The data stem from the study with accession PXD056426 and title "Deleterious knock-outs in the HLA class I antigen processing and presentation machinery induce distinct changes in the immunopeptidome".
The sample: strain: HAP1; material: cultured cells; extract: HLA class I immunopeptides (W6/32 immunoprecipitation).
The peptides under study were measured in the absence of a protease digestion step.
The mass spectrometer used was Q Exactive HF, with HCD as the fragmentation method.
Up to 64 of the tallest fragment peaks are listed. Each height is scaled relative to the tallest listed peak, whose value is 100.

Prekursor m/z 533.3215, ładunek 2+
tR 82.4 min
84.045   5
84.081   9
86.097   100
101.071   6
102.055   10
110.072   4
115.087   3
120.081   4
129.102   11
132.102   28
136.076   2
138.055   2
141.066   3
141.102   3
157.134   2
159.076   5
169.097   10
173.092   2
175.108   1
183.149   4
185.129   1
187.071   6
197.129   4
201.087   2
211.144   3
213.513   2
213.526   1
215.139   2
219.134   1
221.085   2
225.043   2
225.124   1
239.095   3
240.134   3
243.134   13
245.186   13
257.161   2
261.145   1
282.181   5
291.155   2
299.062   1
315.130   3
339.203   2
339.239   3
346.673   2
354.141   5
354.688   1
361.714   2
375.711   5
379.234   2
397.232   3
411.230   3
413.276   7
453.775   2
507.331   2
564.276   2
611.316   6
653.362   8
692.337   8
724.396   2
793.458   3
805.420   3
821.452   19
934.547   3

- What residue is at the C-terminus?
  Leucine or isoleucine (L/I)

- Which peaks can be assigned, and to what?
  86.10 -> immonium L/I, 132.10 -> y1, 821.45 -> b8, 245.19 -> y2, 102.06 -> immonium E, 169.10 -> internal-PA, 84.08 -> immonium K-NH3, 653.36 -> b6, 413.28 -> y4, 101.07 -> immonium Q, 187.07 -> b2, 84.05 -> immonium E-H2O, 282.18 -> internal-IPA, 375.71 -> b7++, 159.08 -> a2, 183.15 -> internal-PI-CO, 141.10 -> internal-PA-CO, 315.13 -> b3, 411.23 -> b8++, 211.14 -> internal-PI, 793.46 -> a8, 339.24 -> internal-KPI, 257.16 -> internal-QK, 379.23 -> internal-PIPA, 157.13 -> internal-AL-CO, 185.13 -> internal-AL

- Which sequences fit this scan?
  GEQKPIPALL
Match confidence: high, 99%